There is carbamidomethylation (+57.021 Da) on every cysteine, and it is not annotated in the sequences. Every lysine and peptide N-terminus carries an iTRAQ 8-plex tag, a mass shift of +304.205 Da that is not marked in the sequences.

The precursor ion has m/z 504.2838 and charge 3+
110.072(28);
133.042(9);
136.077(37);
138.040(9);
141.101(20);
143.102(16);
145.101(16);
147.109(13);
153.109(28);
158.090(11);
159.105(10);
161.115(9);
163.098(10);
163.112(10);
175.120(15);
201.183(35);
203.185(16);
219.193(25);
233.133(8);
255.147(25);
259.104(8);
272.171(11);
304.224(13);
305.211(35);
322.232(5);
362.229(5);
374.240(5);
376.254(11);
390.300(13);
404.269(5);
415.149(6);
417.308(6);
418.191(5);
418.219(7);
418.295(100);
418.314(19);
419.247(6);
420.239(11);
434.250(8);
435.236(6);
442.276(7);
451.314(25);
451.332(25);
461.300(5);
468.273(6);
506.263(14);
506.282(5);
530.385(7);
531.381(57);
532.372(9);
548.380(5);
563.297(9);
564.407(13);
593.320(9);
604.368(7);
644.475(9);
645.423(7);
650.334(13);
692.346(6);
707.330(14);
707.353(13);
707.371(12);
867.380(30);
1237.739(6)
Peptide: LIICGGSAYPR [99%]
Mods: only the fixed ones
Calculated mass: 1509.8280 Da
Precursor mass error: +1.0 ppm
Backbone bonds with an ion: 9 of 10
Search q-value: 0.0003
Neutral mass: 1509.830 Da
Identified fragments: imm(Y) 136.077, y1-NH3 158.090, y1 175.120, y2-NH3 255.147, y2 272.171, a1 390.300, b1 418.295, y3 435.236, y4 506.282, b2 531.381, b3 644.475, y6 650.334, y7 707.353, y8 867.380

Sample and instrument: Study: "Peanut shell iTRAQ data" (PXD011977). Sampled organism(s): Arachis hypogaea. Sample conditions: run type: fraction series; material: shell; extract: high-pH reversed-phase peptide fraction; itraq channels: mixed treatment conditions. The enzyme used for digestion was trypsin. The experiment used TripleTOF 5600 as its mass spectrometer.